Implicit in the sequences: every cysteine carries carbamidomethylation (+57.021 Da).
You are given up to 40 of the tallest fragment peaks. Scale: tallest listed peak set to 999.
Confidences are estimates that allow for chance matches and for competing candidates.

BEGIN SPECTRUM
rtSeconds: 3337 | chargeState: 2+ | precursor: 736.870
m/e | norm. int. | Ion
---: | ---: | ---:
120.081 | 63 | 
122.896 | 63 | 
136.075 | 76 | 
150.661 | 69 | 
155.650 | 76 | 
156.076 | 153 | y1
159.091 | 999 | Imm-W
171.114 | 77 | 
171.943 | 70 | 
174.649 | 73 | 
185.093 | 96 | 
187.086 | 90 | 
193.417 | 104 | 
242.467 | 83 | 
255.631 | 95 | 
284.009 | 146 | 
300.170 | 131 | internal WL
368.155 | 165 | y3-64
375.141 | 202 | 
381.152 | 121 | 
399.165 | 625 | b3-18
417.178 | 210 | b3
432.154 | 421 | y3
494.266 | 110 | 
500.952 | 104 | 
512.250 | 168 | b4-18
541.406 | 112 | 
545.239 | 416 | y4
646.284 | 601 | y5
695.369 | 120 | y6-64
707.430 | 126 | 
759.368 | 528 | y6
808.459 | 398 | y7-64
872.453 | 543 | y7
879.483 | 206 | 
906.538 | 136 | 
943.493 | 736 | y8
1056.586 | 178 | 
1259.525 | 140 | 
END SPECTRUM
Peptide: ETWLALLTIM[Oxidation]EH
Posterior probability: 90%
Elemental formula: C67H105N15O20S; Matched intensity: 70%; Bond coverage: 8 of 11; Protein: Carboxypeptidase A1 (CPA1, P15085); Location: 402-413; Species: Homo sapiens; Residues the ladder does not order: E1-W3, M10-E11

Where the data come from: The sample originates from Homo sapiens. Fragmented using HCD.